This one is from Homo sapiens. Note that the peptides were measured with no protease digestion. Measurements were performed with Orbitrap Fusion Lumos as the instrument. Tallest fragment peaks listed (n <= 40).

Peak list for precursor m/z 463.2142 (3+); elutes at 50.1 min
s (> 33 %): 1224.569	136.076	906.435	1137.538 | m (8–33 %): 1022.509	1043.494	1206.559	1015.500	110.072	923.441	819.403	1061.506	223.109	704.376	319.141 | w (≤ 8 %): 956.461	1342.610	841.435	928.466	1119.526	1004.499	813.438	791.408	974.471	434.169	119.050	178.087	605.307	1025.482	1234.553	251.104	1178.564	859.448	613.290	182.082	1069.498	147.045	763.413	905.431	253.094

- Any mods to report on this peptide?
  Negative.

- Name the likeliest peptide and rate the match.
  YSDVGRYIDHY
Estimated confidence: 0.99

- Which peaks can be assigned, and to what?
  1224.57 = y10, 136.08 = Y immonium, 1137.54 = y9, 1022.51 = y8, 1206.56 = b10, 110.07 = H immonium, 923.44 = y7, 223.11 = a2, 319.14 = y2, 1119.53 = y9-18, 1004.50 = y8-18, 434.17 = y3, 251.10 = b2, 1178.56 = a10, 182.08 = y1, 1069.50 = b9, 905.43 = y7-18, 253.09 = internal DH

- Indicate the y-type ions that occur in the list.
  y1, y2, y3, y7, y8, y9 and y10.

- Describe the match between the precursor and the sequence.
  The mass error is +0.2 ppm, as the calculated m/z is 463.2141.